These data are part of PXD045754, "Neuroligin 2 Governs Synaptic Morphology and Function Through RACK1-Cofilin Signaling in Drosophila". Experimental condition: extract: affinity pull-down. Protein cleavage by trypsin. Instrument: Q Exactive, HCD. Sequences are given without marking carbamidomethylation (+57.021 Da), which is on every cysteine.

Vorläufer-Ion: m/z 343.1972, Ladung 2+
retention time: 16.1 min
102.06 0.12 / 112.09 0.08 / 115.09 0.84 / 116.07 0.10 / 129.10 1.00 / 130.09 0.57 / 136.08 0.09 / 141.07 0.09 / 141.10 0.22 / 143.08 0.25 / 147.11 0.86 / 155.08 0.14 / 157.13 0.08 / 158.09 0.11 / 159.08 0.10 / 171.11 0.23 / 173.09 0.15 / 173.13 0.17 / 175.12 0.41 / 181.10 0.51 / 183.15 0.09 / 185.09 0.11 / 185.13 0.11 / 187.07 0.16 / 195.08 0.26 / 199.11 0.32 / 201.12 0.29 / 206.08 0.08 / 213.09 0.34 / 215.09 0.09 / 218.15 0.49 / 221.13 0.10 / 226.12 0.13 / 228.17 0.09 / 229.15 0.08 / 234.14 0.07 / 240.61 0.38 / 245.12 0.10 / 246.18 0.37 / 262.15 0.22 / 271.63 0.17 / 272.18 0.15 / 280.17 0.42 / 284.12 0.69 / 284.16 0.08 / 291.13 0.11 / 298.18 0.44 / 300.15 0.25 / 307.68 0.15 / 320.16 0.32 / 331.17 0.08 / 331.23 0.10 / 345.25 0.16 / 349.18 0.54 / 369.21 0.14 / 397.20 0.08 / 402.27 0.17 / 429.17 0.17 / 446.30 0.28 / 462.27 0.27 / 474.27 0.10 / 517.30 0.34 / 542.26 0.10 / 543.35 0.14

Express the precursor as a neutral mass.
684.380 Da, obtained as 2 × (m/z − 1.00728).

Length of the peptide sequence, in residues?
7 residues in total.

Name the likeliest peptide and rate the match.
- APDALAK, probability 0.99

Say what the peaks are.
mz,ion
147.11,y1
218.15,y2
331.23,y3
402.27,y4
517.30,y5
307.68,y6²⁺
284.12,b3
129.10,y1-H2O
130.09,y1-NH3
201.12,y2-NH3
141.10,a2
300.15,int DAL
397.20,int PDAL

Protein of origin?
Cytoplasmic aconitate hydratase (C7LA95), residues 172 to 178 (not unique: other genes encoding it, 1).

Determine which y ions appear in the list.
y1, y2, y3, y4, y5 and y6.

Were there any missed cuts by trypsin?
No, none.